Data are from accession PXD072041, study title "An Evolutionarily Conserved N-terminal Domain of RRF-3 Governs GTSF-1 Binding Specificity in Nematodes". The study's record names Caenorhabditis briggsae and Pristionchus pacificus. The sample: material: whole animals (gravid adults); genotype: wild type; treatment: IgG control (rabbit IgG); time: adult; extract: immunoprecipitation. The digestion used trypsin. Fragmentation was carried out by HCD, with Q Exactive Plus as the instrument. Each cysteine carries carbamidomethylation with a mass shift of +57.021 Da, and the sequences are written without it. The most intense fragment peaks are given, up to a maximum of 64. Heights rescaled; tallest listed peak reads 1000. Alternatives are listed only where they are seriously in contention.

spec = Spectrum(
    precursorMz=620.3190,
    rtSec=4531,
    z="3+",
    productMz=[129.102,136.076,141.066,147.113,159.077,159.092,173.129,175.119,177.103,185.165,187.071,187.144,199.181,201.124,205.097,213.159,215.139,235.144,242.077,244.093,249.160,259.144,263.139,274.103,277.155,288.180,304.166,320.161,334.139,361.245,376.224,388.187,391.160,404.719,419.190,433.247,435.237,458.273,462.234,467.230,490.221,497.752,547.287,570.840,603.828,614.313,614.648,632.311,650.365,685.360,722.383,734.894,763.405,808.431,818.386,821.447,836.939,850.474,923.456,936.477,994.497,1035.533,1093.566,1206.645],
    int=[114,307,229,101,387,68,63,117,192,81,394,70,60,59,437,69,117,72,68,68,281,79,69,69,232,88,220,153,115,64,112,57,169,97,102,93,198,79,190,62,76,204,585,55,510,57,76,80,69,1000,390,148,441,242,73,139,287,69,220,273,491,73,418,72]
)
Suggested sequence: GEFGVYIVADGTSKPYR
Confidence in the match: very high
Alternatives: n/a
Modified residues: none; Theoretical neutral mass: 1857.9261 Da; Precursor error: +4.9 ppm; Precursor neutral mass: 1857.935 Da; Order taken from the database: G1-E2, G11-T12, S13-K14, P15-Y16
Matched peaks:
136.076,Imm-Y
159.077,a2
175.119,y1
177.103,int(FG-28)
185.165,int(IV-28)
187.071,b2
205.097,int(FG)
213.159,int(IV)
235.144,int(VY-28)
244.093,int(ADG)
249.160,int(YI-28)
263.139,int(VY)
274.103,int(DGT)
277.155,int(YI)
304.166,int(FGV)
320.161,int(GVY)
334.139,b3
376.224,int(VYI)
391.160,b4
404.719,y7^2+
433.247,int(GVYI)
435.237,y3
462.234,y8^2+
467.230,int(FGVY)
497.752,y9^2+
547.287,y10^2+
603.828,y11^2+
614.313,prec-18^3+
614.648,prec-18^3+ isotope
650.365,y5
685.360,y12^2+
734.894,y13^2+
763.405,y14^2+
808.431,y7
836.939,y15^2+
923.456,y8
936.477,b9
994.497,y9
1093.566,y10
1206.645,y11